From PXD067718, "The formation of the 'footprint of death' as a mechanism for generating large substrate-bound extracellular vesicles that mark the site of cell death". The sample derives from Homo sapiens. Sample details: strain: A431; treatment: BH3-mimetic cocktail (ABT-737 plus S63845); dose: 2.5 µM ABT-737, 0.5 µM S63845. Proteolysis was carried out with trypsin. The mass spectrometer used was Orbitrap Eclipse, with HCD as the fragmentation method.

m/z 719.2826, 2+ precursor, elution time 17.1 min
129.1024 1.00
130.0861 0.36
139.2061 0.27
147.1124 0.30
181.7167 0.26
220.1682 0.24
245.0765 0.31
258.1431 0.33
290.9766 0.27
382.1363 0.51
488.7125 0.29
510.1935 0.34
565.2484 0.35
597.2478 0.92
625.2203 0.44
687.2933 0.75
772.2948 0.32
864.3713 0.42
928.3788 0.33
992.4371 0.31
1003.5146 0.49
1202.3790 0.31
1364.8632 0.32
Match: DEHQDFM(ox)DEQK
Estimated probability: 99%
Modifications: oxidation on M7
Molecular formula: C58H84N16O25S
Precursor error: -0.5 ppm
Intensity explained: 66%
Backbone bonds with an ion: 6 of 10
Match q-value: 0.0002
From protein: Small ribosomal subunit protein mS33 (MRPS33, Q9Y291)
Residues the ladder does not order: D1-E2, M7-Q10
Labelled peaks:
mz,ion
129.10,y1-H2O
130.09,y1-NH3
147.11,y1
245.08,b2
258.14,y2-NH3
382.14,b3
510.19,b4
565.25,y9-CH4SO(2+)
597.25,y9(2+)
625.22,b5
772.29,b6
864.37,y7-CH4SO
928.38,y7
992.44,y8-CH4SO